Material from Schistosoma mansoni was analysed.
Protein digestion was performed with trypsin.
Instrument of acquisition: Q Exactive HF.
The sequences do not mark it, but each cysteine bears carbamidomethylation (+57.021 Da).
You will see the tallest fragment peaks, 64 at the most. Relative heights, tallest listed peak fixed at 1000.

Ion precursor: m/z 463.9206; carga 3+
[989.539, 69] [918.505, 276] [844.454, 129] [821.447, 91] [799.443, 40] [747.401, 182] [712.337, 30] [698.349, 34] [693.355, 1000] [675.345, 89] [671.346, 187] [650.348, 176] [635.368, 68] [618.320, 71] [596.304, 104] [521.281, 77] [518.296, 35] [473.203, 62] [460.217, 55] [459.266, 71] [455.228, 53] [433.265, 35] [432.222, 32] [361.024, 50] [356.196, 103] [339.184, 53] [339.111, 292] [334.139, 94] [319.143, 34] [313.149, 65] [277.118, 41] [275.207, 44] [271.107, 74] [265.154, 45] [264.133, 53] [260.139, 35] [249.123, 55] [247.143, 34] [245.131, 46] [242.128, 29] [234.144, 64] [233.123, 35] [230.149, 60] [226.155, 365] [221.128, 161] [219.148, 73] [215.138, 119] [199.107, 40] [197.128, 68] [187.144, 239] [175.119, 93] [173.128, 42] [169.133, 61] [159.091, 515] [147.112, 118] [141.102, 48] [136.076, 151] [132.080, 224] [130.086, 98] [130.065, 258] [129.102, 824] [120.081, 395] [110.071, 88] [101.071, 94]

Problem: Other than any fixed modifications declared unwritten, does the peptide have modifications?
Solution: No, there is none to report.

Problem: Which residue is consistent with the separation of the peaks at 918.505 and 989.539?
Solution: Delta = 71.034; match: alanine (A) (residue mass 71.037).

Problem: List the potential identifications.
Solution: WTIAPKPTNFSK
Confidence: 0.99

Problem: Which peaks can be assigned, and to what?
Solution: 147.112: y1+, 234.144: y2+, 596.304: y5+, 693.355: y6+, 821.447: y7+, 918.505: y8+, 989.539: y9+, 129.102: y1-H2O+, 130.086: y1-NH3+, 675.345: y6-H2O+, 260.139: a2+, 313.149: internal PTN, 460.217: internal PTNF, 120.081: imm F, 159.091: imm W

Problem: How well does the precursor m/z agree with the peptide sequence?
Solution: Calculation gives m/z 463.9224, hence an error of -3.8 ppm.